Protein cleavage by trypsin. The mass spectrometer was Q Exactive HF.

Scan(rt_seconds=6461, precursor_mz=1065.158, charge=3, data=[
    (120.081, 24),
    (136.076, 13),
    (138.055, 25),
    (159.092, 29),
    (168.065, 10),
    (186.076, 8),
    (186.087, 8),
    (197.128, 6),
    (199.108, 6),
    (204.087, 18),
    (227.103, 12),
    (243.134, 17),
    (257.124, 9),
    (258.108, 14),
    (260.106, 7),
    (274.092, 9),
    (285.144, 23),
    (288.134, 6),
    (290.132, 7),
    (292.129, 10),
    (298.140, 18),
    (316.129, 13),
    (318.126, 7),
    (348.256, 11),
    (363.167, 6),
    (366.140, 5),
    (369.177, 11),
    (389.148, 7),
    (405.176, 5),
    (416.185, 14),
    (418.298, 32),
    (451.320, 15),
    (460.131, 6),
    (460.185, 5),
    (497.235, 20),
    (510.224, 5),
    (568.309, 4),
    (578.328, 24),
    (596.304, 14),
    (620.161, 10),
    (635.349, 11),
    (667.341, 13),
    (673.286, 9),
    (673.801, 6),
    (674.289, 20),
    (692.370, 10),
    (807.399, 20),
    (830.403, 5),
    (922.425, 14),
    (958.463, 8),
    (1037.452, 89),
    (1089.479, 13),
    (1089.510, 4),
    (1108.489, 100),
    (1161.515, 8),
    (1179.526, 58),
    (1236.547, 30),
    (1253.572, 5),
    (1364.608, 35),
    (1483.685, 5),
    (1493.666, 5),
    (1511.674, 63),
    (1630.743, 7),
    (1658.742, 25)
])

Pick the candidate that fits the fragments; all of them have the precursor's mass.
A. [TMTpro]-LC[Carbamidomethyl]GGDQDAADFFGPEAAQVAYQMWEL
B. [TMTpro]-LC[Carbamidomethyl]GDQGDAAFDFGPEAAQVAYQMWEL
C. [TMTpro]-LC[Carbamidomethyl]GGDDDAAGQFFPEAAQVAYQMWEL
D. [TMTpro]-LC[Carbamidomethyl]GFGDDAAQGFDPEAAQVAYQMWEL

Select C ([TMTpro]-LC[Carbamidomethyl]GGDDDAAGQFFPEAAQVAYQMWEL).

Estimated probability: 0.99
Identified fragments: 120.081 -> immonium F; 136.076 -> immonium Y; 159.092 -> immonium W; 186.087 -> int. GQ; 199.108 -> int. PE-CO; 227.103 -> int. PE; 243.134 -> y2-H2O+; 257.124 -> int. AGQ; 258.108 -> int. DAA; 260.106 -> int. QM; 288.134 -> int. WE-CO; 290.132 -> int. MW-CO; 292.129 -> int. YQ; 298.140 -> int. PEA; 316.129 -> int. WE; 318.126 -> int. MW; 363.167 -> int. AYQ; 369.177 -> int. PEAA; 418.298 -> b1+; 497.235 -> int. PEAAQ; 578.328 -> b2+; 596.304 -> int. PEAAQV; 635.349 -> b3+; 692.370 -> b4+; 807.399 -> b5+; 922.425 -> b6+; 1037.452 -> b7+; 1108.489 -> b8+; 1161.515 -> b9-H2O+; 1179.526 -> b9+; 1236.547 -> b10+; 1364.608 -> b11+; 1483.685 -> a12+; 1493.666 -> b12-H2O+; 1511.674 -> b12+; 1630.743 -> a13+; 1658.742 -> b13+